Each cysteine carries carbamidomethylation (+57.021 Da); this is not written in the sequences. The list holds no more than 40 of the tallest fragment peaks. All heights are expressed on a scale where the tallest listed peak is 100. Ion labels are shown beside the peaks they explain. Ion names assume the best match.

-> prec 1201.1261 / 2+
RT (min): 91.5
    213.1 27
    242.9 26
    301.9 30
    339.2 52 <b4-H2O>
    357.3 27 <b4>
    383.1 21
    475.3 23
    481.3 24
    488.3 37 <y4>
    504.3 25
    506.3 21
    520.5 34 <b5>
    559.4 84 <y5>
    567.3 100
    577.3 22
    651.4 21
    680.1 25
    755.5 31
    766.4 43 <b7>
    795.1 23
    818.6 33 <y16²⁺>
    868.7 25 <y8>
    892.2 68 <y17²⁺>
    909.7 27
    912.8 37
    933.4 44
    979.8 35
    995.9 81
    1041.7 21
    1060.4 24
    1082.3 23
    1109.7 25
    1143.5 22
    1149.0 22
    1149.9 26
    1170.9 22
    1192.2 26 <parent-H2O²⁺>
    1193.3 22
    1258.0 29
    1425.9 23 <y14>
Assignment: LATAYVM[+15.9949]PLGGQDEAPVIAALER
P(correct): 90%
Modified residues: oxidation on M7
Elemental formula: C106H173N27O34S
Theoretical neutral mass: 2400.2359 Da
Error: +0.7 ppm
Matched intensity: 34%
Backbone bonds with an ion: 8 of 22
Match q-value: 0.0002
Protein match: Ribosome-binding factor A (rbfA, A9W681)
Location: 57-79
Taxon: Methylorubrum extorquens
Residues the ladder does not order: L1-A4, P8-L9, G10-A15, P16-I18, A20-R23

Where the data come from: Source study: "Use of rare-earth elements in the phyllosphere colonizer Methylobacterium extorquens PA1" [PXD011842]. Species sampled: Methylorubrum extorquens PA1. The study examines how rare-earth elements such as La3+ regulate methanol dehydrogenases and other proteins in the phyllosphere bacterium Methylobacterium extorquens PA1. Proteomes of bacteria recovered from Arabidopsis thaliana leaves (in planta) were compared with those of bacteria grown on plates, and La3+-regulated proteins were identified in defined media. Digestion of the proteins employed trypsin. Tandem mass spectra were obtained on Orbitrap Fusion by means of HCD fragmentation. MS2 resolution: low (0.5 m/z tolerance).